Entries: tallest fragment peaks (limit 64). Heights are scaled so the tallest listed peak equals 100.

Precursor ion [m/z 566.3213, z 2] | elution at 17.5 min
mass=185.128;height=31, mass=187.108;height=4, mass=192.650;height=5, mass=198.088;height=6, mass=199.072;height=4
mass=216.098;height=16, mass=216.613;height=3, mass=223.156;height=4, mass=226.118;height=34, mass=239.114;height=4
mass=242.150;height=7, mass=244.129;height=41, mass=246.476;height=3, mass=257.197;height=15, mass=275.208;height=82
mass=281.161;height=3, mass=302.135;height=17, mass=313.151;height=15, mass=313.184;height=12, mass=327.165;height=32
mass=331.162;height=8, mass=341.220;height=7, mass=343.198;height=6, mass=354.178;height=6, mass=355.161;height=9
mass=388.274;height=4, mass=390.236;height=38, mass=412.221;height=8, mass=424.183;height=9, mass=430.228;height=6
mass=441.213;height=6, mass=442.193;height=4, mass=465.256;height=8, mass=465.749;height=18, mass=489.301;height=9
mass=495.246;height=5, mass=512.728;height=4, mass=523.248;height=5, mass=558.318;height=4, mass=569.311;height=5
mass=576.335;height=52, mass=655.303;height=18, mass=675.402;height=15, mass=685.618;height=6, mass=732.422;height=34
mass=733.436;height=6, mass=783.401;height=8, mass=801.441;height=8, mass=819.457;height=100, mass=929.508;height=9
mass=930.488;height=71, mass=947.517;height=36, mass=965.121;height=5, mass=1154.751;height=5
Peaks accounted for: 275.21 is y2 +KK; 390.24 is y3 +D; 489.30 is y4 +V; 576.34 is y5 +S; 675.40 is y6 +V; 732.42 is y7 +G; 819.46 is y8 +S; 947.52 is y9 +Q; 185.13 is b2 +AI; 313.18 is b3 +Q; 257.20 is y2-H2O; 558.32 is y5-H2O; 801.44 is y8-H2O; 929.51 is y9-H2O; 930.49 is y9-NH3; 465.26 is y9-H2O++; 465.75 is y9-NH3++; 187.11 is int. VS; 198.09 is int. QS-H2O; 216.10 is int. QS; 242.15 is int. IQ; 244.13 is int. DK; 302.14 is int. SVD; 331.16 is int. SGVS; 343.20 is int. VDK; 430.23 is int. SVDK
Proposed peptide: AIQSGVSVDKK (0.99)
Precursor error: -1.3 ppm; Share of listed intensity explained: 74%; Taxon: Leishmania mexicana; Residues the ladder does not order: A1-I2

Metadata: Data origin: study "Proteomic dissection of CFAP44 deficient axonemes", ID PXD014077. Taxonomy: Leishmania mexicana MHOM/GT/2001/U1103. Conditions of this sample: strain: MHOM/GT/2001/U1103 Cas9 T7; material: flagellar skeletons (axonemes) of promastigotes; genotype: parental (Cas9 T7); extract: detergent- and salt-insoluble flagellar skeleton fraction. Digestion enzyme: trypsin. The spectra come from Q Exactive, and fragmentation was by HCD.